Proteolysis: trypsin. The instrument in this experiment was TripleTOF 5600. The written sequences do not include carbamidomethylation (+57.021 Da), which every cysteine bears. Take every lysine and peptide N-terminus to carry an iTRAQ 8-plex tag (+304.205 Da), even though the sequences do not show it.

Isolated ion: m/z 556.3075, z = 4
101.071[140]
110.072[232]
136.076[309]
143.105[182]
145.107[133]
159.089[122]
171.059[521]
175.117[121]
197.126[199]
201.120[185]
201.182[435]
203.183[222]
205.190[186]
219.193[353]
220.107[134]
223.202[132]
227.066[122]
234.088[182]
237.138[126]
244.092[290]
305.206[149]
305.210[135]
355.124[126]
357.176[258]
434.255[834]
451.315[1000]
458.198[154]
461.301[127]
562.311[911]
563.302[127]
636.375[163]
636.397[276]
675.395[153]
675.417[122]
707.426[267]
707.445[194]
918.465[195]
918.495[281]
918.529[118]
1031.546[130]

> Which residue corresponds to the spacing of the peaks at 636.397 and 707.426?
gap=71.029; residue=alanine (A); residue mass=71.037

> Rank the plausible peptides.
EQLQDLQDQIAGQK, 99%

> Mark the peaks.
y1: 451.315
y3: 636.397
y4: 707.426
b1: 434.255
b2: 562.311
b3: 675.395
LQD internal: 357.176
immonium Q: 101.071
cleaved tag: 305.210

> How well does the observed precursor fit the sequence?
Since the calculated m/z is 556.3114, the error works out to -7.0 ppm.

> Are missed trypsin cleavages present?
None were missed.

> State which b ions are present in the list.
b1, b2 and b3.

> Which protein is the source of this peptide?
Golgin subfamily A member 5 (GOLGA5, A0ABI7XKZ9), residues 512 to 525.